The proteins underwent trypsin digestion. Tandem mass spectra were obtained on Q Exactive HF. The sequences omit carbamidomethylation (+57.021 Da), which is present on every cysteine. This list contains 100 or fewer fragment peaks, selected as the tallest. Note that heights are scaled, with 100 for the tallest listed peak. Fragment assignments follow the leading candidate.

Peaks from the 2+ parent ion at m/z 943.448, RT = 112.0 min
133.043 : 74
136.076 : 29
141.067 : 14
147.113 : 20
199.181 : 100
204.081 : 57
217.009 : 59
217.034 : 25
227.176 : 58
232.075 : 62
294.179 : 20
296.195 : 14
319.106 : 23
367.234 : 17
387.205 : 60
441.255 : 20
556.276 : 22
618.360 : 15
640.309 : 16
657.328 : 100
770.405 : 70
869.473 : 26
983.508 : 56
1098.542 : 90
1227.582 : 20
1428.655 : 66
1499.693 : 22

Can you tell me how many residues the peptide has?
The peptide is 16 residues long.

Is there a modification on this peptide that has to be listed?
Yes. Modification list: deamidation on N8.

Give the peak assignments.
C(cam) immonium = 133.043, y1+ = 147.113, a2+ = 199.181, int. CA-CO = 204.081, b2+ = 227.176, int. CA = 232.075, y2+ = 294.179, int. CAS = 319.106, b3+ = 387.205, y3+ = 441.255, y4+ = 556.276, y5+ = 657.328, y6+ = 770.405, y7+ = 869.473, y8+ = 983.508, y9+ = 1098.542, y10+ = 1227.582, y12+ = 1428.655, y13+ = 1499.693

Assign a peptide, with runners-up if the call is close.
#1 LICASNEN(+0.98)NVLTDFFK | 0.85
#2 LICASNENN(+0.98)VLTDFFK | 0.15

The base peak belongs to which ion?
The signal at m/z 657.328 is annotated y5+: the last 5 residues (TDFFK), charge 1+.